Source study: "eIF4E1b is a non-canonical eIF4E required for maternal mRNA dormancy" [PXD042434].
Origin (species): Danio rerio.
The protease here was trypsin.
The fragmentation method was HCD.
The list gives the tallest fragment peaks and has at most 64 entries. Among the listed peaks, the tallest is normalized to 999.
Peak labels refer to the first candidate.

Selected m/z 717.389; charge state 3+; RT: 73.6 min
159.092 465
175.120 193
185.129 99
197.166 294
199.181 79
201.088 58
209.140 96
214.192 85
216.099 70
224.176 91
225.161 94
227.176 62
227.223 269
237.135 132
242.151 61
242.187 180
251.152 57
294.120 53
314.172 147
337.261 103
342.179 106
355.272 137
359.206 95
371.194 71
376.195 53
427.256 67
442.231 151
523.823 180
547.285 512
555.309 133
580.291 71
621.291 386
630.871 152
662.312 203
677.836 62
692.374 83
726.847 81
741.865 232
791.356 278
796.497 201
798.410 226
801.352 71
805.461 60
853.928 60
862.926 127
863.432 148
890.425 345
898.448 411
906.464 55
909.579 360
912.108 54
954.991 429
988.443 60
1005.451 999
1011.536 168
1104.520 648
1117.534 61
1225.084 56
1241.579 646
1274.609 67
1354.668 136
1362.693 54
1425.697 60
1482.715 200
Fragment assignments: 175.120 = y(1), 185.129 = int. IA, 199.181 = int. LI-CO, 201.088 = int. AE, 209.140 = int. HV-CO, 214.192 = a(2), 224.176 = b(2)-H2O, 225.161 = b(2)-NH3, 227.176 = int. LI, 237.135 = int. HV, 242.151 = int. IGA, 242.187 = b(2), 251.152 = int. IH, 314.172 = int. IAE, 337.261 = b(3)-H2O, 342.179 = y(3)-NH3, 355.272 = b(3), 359.206 = y(3), 371.194 = int. AEIG, 427.256 = int. LIAE, 523.823 = b(10)^2+, 547.285 = y(5), 621.291 = y(11)^2+, 630.871 = b(12)^2+, 662.312 = y(6), 677.836 = y(12)^2+, 741.865 = y(14)^2+, 791.356 = y(7), 796.497 = b(8), 798.410 = y(15)^2+, 853.928 = y(16)-H2O^2+, 862.926 = y(16)^2+, 863.432 = y(16)^2+ isotope, 890.425 = y(8), 898.448 = y(17)^2+, 909.579 = b(9), 954.991 = y(18)^2+, 1005.451 = y(9), 1011.536 = y(19)^2+, 1104.520 = y(10), 1241.579 = y(11), 1354.668 = y(12), 1425.697 = y(13), 1482.715 = y(14)
Match: KLIAEIGAIHVDVEDTSPSR
Probability: 0.99
Monoisotopic mass: 2149.1379 Da
Cleavages seen: 17 of 19
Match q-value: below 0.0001
From protein: Uncharacterized protein LOC553698 (zgc:112271, Q502F6)
Neutral mass: 2149.145 Da